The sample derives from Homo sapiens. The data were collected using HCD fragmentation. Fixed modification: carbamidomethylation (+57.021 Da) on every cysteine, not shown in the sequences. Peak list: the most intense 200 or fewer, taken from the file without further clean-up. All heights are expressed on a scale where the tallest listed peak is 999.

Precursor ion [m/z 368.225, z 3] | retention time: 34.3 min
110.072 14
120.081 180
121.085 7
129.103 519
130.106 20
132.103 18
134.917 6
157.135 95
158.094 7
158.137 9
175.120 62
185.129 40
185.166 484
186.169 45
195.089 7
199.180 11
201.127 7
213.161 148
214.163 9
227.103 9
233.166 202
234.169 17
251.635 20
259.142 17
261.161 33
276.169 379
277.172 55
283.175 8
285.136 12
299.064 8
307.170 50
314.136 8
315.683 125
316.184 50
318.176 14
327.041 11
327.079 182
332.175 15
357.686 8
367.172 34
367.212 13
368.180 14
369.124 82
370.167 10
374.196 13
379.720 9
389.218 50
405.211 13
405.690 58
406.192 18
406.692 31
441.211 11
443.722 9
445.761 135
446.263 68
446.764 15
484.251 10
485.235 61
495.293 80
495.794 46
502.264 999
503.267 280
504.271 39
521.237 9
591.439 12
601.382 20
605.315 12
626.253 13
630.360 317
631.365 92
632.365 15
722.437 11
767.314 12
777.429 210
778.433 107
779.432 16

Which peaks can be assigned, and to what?
y1 +R = 175.120, y2 +T = 276.169, y3 +E = 405.211, y4 +P = 502.264, y4²⁺ = 251.635, y5 +K = 630.360, y5²⁺ = 315.683, y6 +F = 777.429, y6²⁺ = 389.218, y7²⁺ +L = 445.761, y8²⁺ +V = 495.293, b2 +LV = 213.161, y1-NH3 = 158.094, y2-NH3 = 259.142, y4-H2O = 484.251, y4-NH3 = 485.235, y5-NH3²⁺ = 307.170, a2 = 185.166, PE internal = 227.103, LF-CO internal = 233.166, LF internal = 261.161, imm(F) = 120.081, imm(F)+i = 121.085, a2+i = 186.169, b2+i = 214.163, LF-CO internal+i = 234.169, y2+i = 277.172, y5²⁺+i = 316.184, y7²⁺+i = 446.263, y7²⁺+2i = 446.764, y8²⁺+i = 495.794, y4+i = 503.267, y4+2i = 504.271, y5+i = 631.365, y5+2i = 632.365, y6+i = 778.433, y6+2i = 779.432

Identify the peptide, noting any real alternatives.
LVLFKPETR
How sure: confident, 99%

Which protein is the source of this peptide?
Photoreceptor-specific nuclear receptor (NR2E3, Q9Y5X4), residues 326 to 334.

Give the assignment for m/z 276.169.
m/z 276.169, ion y2, the last 2 residues (TR), charge 1+.